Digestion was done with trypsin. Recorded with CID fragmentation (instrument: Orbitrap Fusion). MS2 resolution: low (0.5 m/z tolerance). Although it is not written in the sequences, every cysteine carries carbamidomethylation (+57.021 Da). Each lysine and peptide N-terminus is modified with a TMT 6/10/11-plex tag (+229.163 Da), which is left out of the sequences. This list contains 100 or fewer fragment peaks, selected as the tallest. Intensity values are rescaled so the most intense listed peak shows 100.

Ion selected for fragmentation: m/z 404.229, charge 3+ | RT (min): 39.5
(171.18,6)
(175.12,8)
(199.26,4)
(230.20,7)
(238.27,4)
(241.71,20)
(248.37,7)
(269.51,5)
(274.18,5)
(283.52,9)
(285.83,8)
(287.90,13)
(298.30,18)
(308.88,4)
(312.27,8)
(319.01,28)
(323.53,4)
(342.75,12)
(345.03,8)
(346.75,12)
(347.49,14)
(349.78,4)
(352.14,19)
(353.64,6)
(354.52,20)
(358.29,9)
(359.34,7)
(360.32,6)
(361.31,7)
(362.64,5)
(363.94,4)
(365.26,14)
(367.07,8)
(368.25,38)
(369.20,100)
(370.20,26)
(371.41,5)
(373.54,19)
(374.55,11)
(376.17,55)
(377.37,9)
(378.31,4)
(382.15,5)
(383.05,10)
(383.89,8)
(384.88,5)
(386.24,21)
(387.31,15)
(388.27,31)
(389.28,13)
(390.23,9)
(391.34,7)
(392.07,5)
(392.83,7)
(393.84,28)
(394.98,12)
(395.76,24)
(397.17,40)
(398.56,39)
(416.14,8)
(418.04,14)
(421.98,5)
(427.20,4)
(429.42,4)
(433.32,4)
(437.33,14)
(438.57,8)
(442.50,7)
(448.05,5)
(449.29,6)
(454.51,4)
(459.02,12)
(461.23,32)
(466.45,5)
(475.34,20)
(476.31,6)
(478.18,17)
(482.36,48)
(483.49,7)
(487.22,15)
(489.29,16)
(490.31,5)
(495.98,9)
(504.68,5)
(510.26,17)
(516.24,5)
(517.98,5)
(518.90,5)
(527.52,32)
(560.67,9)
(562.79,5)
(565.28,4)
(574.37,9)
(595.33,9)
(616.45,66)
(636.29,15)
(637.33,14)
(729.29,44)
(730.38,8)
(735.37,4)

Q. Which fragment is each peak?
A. y1 (175.12) | y2 (312.27) | y3 (369.20) | y4 (482.36) | y4²⁺ (241.71) | y5 (595.33) | y5²⁺ (298.30) | b2 (416.14) | b3 (487.22) | b4 (616.45) | b5 (729.29) | b5²⁺ (365.26) | a2 (388.27) | y3 M+1 (370.20) | y4 M+1 (483.49) | b5 M+1 (730.38)

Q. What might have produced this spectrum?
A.
#1 DAAELLGHR (confident, 99%)

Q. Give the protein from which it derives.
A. Homeobox protein orthopedia (OTP, Q5XKR4), residues 16 to 24.

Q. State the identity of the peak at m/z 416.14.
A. Ion: b2. m/z: 416.14. Corresponds to the first 2 residues (DA), charge 1+.

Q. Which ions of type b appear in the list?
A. b2, b3, b4 and b5.